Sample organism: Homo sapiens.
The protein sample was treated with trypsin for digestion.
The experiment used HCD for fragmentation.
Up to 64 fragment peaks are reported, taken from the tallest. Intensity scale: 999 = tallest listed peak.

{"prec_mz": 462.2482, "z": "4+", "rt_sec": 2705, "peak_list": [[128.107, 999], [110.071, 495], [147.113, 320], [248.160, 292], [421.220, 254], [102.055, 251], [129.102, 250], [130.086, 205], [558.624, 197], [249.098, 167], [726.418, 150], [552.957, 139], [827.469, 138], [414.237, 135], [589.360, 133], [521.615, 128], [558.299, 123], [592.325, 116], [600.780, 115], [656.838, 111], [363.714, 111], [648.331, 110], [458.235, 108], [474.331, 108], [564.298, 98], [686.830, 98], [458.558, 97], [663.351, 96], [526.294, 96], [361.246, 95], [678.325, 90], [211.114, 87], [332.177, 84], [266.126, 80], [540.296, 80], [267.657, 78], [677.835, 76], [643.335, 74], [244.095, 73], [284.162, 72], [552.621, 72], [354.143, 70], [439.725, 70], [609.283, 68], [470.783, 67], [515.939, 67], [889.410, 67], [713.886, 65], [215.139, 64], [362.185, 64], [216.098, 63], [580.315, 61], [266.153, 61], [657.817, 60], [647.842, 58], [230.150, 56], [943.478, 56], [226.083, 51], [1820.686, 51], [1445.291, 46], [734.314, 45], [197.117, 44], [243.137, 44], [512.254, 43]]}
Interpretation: (ac)-LQHLENELTHDIITK (confidence 99%)
Elemental formula: C81H132N22O27
Monoisotopic mass: 1844.9632 Da
Mass error: +0.3 ppm
Matched intensity: 76%
Bond coverage: 13 of 14
From protein: Alpha-1-antitrypsin (SERPINA1, P01009)
Taxon: Homo sapiens
Measured neutral mass: 1844.964 Da
Stretches of unproven order: N6-E7
Marked peaks:
immonium E 102.055
immonium H 110.071
a1 128.107
y1-H2O 129.102
y1-NH3 130.086
y1 147.113
b3++ 211.114
int(LT) 215.139
int(EN-CO) 216.098
int(EN-H2O) 226.083
y2-H2O 230.150
int(LE) 243.137
int(EN) 244.095
y2 248.160
int(QH) 266.126
b2-H2O 266.153
b4++ 267.657
b2 284.162
b5++ 332.177
int(THD) 354.143
y3 361.246
y6++ 363.714
y7++ 414.237
b3 421.220
y8++ 470.783
y4 474.331
y13+++ 521.615
y9-H2O++ 526.294
y14+++ 564.298
y5 589.360
y10++ 592.325
y11-H2O++ 647.842
y11-NH3++ 648.331
y11++ 656.838
b5 663.351
b11-H2O++ 677.835
b11-NH3++ 678.325
b11++ 686.830
y6 726.418
y7 827.469
b7-NH3 889.410